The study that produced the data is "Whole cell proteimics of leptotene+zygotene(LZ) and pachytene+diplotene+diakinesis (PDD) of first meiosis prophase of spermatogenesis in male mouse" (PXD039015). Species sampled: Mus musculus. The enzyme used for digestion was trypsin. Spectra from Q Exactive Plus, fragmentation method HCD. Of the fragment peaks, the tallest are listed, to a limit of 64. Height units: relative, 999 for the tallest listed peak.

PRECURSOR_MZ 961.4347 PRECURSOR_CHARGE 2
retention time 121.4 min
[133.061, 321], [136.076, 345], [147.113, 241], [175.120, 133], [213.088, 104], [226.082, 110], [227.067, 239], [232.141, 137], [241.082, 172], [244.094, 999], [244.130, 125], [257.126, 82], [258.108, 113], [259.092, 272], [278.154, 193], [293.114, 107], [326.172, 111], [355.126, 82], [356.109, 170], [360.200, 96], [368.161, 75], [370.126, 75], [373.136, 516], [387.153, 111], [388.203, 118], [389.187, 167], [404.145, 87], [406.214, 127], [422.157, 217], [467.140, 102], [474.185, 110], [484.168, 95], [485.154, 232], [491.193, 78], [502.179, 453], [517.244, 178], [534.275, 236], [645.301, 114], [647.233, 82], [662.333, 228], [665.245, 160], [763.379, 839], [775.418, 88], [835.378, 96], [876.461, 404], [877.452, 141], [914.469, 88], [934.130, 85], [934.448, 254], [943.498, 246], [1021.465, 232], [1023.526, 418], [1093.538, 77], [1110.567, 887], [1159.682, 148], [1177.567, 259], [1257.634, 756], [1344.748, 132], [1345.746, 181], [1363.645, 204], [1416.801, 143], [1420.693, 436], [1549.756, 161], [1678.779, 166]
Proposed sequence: DQEEYFSFITQQQMK
Confidence: fairly high, 90%
PTMs: none
Chemical formula: C85H124N20O29S
Mass error: -0.8 ppm
Bonds covered: 13 of 14
Precursor neutral mass: 1920.855 Da
Assignments: 136.076 (imm(Y)) | 147.113 (y1) | 226.082 (b2-H2O) | 227.067 (b2-NH3) | 241.082 (int. EE-H2O) | 244.094 (b2) | 257.126 (int. QQ) | 258.108 (int. QE) | 259.092 (int. EE) | 278.154 (y2) | 293.114 (int. EY) | 355.126 (b3-H2O) | 356.109 (b3-NH3) | 373.136 (b3) | 387.153 (int. QEE) | 388.203 (y3-H2O) | 389.187 (y3-NH3) | 404.145 (int. EEY-H2O) | 406.214 (y3) | 422.157 (int. EEY) | 474.185 (a4) | 484.168 (b4-H2O) | 485.154 (b4-NH3) | 502.179 (b4) | 517.244 (y4-NH3) | 534.275 (y4) | 645.301 (y5-NH3) | 647.233 (b5-H2O) | 662.333 (y5) | 665.245 (b5) | 763.379 (y6) | 876.461 (y7) | 1023.526 (y8) | 1093.538 (y9-NH3) | 1110.567 (y9) | 1257.634 (y10) | 1420.693 (y11) | 1549.756 (y12) | 1678.779 (y13)